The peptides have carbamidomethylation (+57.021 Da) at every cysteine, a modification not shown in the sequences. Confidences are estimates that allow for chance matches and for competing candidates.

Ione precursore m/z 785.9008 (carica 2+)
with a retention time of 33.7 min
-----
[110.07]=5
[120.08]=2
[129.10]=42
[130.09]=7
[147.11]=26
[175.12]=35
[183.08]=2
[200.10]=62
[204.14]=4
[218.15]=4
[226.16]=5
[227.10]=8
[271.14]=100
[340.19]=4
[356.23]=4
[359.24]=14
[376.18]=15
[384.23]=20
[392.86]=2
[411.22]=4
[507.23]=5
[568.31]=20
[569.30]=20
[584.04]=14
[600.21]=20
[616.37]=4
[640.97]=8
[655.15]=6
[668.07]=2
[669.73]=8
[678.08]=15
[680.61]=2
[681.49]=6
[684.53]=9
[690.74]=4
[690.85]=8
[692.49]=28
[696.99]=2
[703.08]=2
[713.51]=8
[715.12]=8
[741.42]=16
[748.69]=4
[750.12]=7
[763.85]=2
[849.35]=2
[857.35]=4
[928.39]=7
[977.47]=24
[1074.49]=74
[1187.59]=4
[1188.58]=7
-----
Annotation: y1 (147.11) | y2 (218.15) | y7 (849.35) | y9 (1074.49) | y10 (1187.59) | b2 (200.10) | b3 (271.14) | b4 (384.23) | y1-H2O (129.10) | y1-NH3 (130.09) | b2-NH3 (183.08) | a4 (356.23) | internal-PK (226.16)
Candidate: AQAILPKEEDEEAK
ID confidence: 99%
Theoretical neutral mass: 1569.7886 Da; Precursor error: -1.0 ppm; Share of listed intensity explained: 49%; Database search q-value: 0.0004; Precursor neutral mass: 1569.787 Da

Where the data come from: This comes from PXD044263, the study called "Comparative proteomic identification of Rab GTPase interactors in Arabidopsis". Sample source (organism): Arabidopsis thaliana. Sample details: strain: Col-0; material: roots; treatment: naphthyl acetic acid; dose: 5 µM; time: 3 days after treatment (17 days growth); medium: 0.3x Murashige and Skoog, 1% sucrose, liquid; extract: anti-GFP co-immunoprecipitation of crosslinked microsomes. The peptides result from digestion with trypsin. Recorded on Q Exactive.